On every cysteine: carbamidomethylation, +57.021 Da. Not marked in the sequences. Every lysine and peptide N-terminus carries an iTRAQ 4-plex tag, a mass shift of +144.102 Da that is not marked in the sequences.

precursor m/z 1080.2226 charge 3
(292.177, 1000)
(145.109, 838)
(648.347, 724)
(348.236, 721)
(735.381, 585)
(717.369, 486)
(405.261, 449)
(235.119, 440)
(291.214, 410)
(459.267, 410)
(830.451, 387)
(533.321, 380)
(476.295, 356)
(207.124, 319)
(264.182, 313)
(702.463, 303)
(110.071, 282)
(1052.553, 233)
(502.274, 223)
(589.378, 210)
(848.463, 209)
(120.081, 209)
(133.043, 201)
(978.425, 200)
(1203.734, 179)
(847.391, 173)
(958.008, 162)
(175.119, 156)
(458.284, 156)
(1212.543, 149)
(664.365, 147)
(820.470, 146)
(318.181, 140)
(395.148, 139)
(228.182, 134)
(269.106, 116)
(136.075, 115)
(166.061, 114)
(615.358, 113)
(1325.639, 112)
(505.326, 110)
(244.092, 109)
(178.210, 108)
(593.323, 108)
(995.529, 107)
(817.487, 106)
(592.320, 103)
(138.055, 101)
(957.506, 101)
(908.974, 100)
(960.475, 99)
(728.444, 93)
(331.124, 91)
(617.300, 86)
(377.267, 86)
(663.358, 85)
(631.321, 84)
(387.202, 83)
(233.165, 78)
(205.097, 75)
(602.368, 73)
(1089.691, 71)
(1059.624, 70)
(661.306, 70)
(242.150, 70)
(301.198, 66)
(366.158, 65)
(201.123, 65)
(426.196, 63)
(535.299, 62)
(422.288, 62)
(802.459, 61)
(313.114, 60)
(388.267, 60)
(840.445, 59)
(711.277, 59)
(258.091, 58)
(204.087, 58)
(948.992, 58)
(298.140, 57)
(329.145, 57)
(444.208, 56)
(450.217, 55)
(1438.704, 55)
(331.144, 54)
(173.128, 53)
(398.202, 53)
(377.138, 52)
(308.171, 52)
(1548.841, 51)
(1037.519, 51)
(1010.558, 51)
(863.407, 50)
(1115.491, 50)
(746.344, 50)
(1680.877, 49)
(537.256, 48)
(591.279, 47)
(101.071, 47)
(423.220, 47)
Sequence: FIQDSIFGLCPHMTEDNKDLIQGK
Posterior probability: 99%
Other contenders: -
Precursor error: -2.1 ppm; Bond coverage: 21 of 23; Protein's organism: Mus musculus; Measured neutral mass: 3237.646 Da; Residues whose order the peaks leave open: T14-D16
Fragment ions: 101.071 imm Q, 110.071 imm H, 120.081 imm F, 133.043 imm C(cam), 145.109 whole tag, 173.128 internal-SI-28, 201.123 internal-SI, 205.097 internal-FG, 207.124 internal-PH-28, 235.119 internal-PH, 242.150 internal-IQ, 244.092 internal-QD, 258.091 internal-CP, 264.182 a1, 269.106 internal-HM, 291.214 y1, 292.177 b1, 313.114 internal-QDS-18, 318.181 internal-IFG, 331.124 internal-QDS, 331.144 internal-GLC, 348.236 y2, 366.158 internal-PHM, 377.267 a2, 395.148 internal-CPH, 405.261 b2, 444.208 internal-IQDS, 458.284 y3-18, 459.267 y3-17, 476.295 y3, 502.274 internal-DNK, 505.326 a3, 533.321 b3, 589.378 y4, 602.368 y8(2+), 615.358 internal-NKDL, 617.300 internal-DNKD, 631.321 b4-17, 648.347 b4, 702.463 y5, 711.277 internal-PHMTED, 717.369 b5-18, 735.381 b5, 817.487 y6, 820.470 a6, 830.451 b6-18, 840.445 y12(2+), 848.463 b6, 908.974 y13(2+), 948.992 y14-17(2+), 957.506 y14(2+), 958.008 y14(2+) iso1, 995.529 b7, 1037.519 y15(2+), 1052.553 b8, 1089.691 y7, 1203.734 y8, 1325.639 b20(2+), 1548.841 y11

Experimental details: The origin of the sample is Mus musculus. Protease used: trypsin. The experiment used Q Exactive as its mass spectrometer.